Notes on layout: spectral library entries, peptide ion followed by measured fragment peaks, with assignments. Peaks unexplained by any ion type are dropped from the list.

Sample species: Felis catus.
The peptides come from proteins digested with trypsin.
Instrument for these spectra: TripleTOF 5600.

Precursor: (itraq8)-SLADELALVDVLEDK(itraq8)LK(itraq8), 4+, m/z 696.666
<peaks>
102.055 | 608 "immonium E"
305.210 | 1813 "cleaved tag"
314.170 | 901 "int ELA"
316.114 | 416 "int ADE"
328.188 | 1337 "int LVD"
358.160 | 515 "int DEL"
392.245 | 1771 "b1"
427.252 | 342 "int ELAL"
451.316 | 5139 "y1"
477.341 | 504 "a2"
487.322 | 921 "b2-H2O"
505.325 | 2848 "b2"
548.372 | 396 "a3"
564.409 | 1312 "y2"
576.355 | 3981 "b3"
673.383 | 384 "b4-H2O"
691.389 | 10000 "b4"
726.966 | 558 "y7^2"
802.440 | 440 "b5-H2O"
820.437 | 829 "b5"
933.511 | 4113 "b6"
986.549 | 366 "b7-H2O"
996.701 | 1085 "y3"
1004.563 | 838 "b7"
1111.731 | 596 "y4"
1117.635 | 1207 "b8"
1240.771 | 1094 "y5"
1331.747 | 465 "b10"
1353.851 | 1304 "y6"
1567.958 | 1509 "y8"
1667.041 | 733 "y9"
1780.094 | 502 "y10"
</peaks>
Assignment confidence: secure

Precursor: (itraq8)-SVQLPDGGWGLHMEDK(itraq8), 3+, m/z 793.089
<peaks>
110.072 | 10000 "immonium H"
159.092 | 3973 "immonium W"
305.212 | 4141 "cleaved tag"
392.245 | 3785 "b1"
451.317 | 9593 "y1"
463.311 | 1389 "a2"
491.308 | 3151 "b2"
619.373 | 8495 "b3"
695.380 | 2133 "y3"
732.449 | 2223 "b4"
823.416 | 1392 "y12^2"
826.437 | 5346 "y4"
944.547 | 1479 "b6"
963.487 | 2133 "y5"
1040.551 | 1964 "b8-H2O"
1058.577 | 1554 "b8"
</peaks>
Assignment confidence: secure